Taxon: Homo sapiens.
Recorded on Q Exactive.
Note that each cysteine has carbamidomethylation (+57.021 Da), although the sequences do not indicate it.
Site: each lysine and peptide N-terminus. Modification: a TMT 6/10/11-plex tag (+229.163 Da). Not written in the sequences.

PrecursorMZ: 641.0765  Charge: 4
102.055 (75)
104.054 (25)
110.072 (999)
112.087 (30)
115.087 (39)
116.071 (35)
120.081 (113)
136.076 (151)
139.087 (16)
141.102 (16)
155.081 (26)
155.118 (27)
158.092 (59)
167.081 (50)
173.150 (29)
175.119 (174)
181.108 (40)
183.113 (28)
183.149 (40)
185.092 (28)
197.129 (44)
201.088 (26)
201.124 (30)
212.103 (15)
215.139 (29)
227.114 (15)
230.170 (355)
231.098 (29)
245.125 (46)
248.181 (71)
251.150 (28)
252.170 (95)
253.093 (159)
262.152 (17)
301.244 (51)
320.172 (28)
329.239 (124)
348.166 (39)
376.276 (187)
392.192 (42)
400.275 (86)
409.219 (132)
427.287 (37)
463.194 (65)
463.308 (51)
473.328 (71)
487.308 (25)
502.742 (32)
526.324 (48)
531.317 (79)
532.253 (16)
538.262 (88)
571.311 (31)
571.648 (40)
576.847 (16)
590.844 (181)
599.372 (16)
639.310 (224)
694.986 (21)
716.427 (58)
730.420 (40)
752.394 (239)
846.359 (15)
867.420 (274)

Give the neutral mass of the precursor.
The m/z less the proton mass (1.00728), all multiplied by 4, is 2560.277 Da.

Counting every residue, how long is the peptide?
17 residues long.

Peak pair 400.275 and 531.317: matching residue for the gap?
The separation is 131.042, consistent with methionine (M) at residue mass 131.040.

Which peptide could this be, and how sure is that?
VAMYKEPS(ph)LHDLTEFSR (secure, 99%)

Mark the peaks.
102.055 imm. E | 104.054 imm. M | 110.072 imm. H | 112.087 imm. R-NH3 | 120.081 imm. F | 136.076 imm. Y | 158.092 y_1-NH3 | 175.119 y_1 | 197.129 LT-H2O internal | 215.139 LT internal | 230.170 cleaved tag | 231.098 TE internal | 245.125 y_2-NH3 | 251.150 LH internal | 253.093 HD internal | 262.152 y_2 | 301.244 a_1 | 329.239 b_1 | 392.192 y_3-NH3 | 400.275 b_2 | 409.219 y_3 | 487.308 KE internal | 502.742 y_8 2+ | 526.324 b_5 2+ | 531.317 b_3 | 538.262 y_4 | 590.844 b_6 2+ | 639.310 y_5 | 730.420 b_9-H3PO4 2+ | 752.394 y_6 | 867.420 y_7